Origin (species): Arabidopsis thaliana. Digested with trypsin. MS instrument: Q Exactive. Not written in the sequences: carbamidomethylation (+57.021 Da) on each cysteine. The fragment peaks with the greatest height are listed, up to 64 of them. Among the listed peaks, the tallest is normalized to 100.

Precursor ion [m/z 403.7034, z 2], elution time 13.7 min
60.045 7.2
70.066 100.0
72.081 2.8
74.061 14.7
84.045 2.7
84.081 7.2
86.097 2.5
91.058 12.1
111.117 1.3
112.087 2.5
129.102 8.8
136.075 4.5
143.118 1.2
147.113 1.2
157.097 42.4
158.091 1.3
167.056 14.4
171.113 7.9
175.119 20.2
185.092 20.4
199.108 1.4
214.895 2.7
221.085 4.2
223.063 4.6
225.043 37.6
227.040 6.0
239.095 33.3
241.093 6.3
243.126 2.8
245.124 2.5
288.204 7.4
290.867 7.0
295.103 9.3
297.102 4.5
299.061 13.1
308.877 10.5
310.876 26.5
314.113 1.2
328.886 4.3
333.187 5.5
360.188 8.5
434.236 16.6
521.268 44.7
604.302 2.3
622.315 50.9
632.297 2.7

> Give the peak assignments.
175.119 y1 +R | 333.187 y3 +AS | 434.236 y4 +T | 521.268 y5 +S | 622.315 y6 +T | 360.188 y7++ +P | 185.092 b2 +SP | 158.091 y1-NH3 | 245.124 y2-NH3 | 604.302 y6-H2O | 60.045 a1 | 157.097 a2 | 171.113 internal PT-CO | 199.108 internal PT | 70.066 imm P | 74.061 imm T | 112.087 imm R-NH3

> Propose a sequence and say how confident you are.
SPTSTASR (prob. 0.99)

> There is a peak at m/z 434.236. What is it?
The ion at m/z 434.236 is y4, corresponding to the last 4 residues (TASR), charge 1+.

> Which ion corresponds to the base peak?
Peak at m/z 70.066, assigned imm P: the immonium ion of proline.

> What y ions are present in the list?
y1, y3, y4, y5, y6 and y7.